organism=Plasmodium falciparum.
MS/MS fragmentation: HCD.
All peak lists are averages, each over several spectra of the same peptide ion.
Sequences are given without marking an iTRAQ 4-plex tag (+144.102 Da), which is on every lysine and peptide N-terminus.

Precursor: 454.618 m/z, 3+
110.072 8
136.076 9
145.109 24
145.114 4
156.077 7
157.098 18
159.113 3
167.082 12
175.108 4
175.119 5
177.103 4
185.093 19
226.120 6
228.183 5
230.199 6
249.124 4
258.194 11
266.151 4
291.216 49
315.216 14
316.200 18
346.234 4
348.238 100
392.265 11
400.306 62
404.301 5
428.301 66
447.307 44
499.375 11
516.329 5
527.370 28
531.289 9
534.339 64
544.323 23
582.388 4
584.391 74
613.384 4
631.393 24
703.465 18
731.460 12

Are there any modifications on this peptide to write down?
No modification to report.

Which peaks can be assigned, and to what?
y1 +K = 291.216, y2 +G = 348.238, y3 +V = 447.307, y4 +S = 534.339, y5 +P = 631.393, y5^2 = 316.200, b1 +I = 258.194, b2 +G = 315.216, b3 +L = 428.301, b4 +V = 527.370, b5 +G = 584.391, b6 +F = 731.460, y4-18 = 516.329, y5-18 = 613.384, y10-17^2 = 544.323, a1 = 230.199, a3 = 400.306, a4 = 499.375, a6 = 703.465, VG internal = 157.098, PS-18 internal = 167.082, PS internal = 185.093, tag ion = 145.109

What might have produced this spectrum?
{"IGLVGFPSVGK": "high, 99%"}

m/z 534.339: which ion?
m/z 534.339 is due to y4, that is, the last 4 residues (SVGK), charge 1+.

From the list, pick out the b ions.
b1, b2, b3, b4, b5 and b6.